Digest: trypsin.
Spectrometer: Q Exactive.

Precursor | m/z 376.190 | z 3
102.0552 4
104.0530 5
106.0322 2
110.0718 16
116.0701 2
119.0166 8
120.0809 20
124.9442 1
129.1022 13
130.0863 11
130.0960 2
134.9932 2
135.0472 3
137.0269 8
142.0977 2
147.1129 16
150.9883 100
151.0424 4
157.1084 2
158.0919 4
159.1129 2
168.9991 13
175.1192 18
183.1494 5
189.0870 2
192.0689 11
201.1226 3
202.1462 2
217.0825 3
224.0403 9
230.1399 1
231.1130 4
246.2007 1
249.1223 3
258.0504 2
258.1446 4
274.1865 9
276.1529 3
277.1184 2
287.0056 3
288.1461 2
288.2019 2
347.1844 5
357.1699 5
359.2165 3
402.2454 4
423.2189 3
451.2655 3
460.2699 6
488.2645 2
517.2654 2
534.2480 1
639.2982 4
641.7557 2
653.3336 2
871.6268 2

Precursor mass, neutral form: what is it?
Applying (m/z − 1.00728) × 3 yields 1125.548 Da.

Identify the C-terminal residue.
K (lysine).

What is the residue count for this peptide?
9 residues in total.

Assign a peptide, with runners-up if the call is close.
1) RMSLSEFEK (confidence 99%)

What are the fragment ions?
102.0552 [imm(E)], 104.0530 [imm(M)], 120.0809 [imm(F)], 129.1022 [y1-H2O], 130.0863 [y1-NH3], 147.1129 [y1], 258.1446 [y2-H2O], 276.1529 [y2], 288.1461 [b2], 347.1844 [a3], 357.1699 [b3-H2O], 423.2189 [y3], 460.2699 [a4], 488.2645 [b4], 534.2480 [y4-H2O], 639.2982 [y5]

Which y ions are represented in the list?
y1, y2, y3 and y5.

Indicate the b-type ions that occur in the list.
b2 and b4.

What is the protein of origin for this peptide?
DNA topoisomerase 4 subunit A (parC, Q45066), residues 717 to 725.